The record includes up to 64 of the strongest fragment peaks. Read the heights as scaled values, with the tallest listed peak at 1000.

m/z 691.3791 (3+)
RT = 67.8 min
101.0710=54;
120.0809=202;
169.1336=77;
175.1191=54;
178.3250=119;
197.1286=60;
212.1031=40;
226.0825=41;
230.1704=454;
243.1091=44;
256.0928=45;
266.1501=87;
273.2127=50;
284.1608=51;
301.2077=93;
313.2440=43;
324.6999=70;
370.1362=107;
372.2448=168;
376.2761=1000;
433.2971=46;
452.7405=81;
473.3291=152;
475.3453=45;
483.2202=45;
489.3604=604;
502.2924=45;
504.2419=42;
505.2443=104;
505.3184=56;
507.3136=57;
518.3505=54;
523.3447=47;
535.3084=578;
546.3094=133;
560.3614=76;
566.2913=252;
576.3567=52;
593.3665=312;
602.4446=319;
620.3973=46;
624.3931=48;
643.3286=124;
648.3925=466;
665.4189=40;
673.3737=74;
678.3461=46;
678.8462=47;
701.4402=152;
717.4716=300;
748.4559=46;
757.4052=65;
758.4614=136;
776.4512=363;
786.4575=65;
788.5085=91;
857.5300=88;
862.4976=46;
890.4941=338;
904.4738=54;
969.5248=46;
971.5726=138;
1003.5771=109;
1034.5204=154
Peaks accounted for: immonium Q (101.07); tag ion (230.17); int(QN) (243.11); a1 (273.21); b1 (301.21); b2 (372.24); y1 (376.28); y2 (489.36); a3 (507.31); b3 (535.31); y3 (602.44); a4 (620.40); b4 (648.39); y4 (717.47); a5 (748.46); b5 (776.45); y5 (788.51); y6-H3PO4 (857.53); a6 (862.50); b6 (890.49); y7-H3PO4 (971.57); b7 (1003.58)
Candidates, best first:
1. [TMT6plex]-AAYLQNLNS[Phospho]ADLLK[TMT6plex] - 99%
Modified residues: a TMT 6/10/11-plex tag on the N-terminus, phosphorylation on S9 and a TMT 6/10/11-plex tag on K14
Monoisotopic mass: 2071.1121 Da
Precursor error: +1.6 ppm
Matched intensity: 60%
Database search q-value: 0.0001
Species: Mus musculus
Observed mass: 2071.115 Da

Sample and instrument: Sample species: Mus musculus. Protease used: trypsin. The experiment used Orbitrap Fusion Lumos as its mass spectrometer.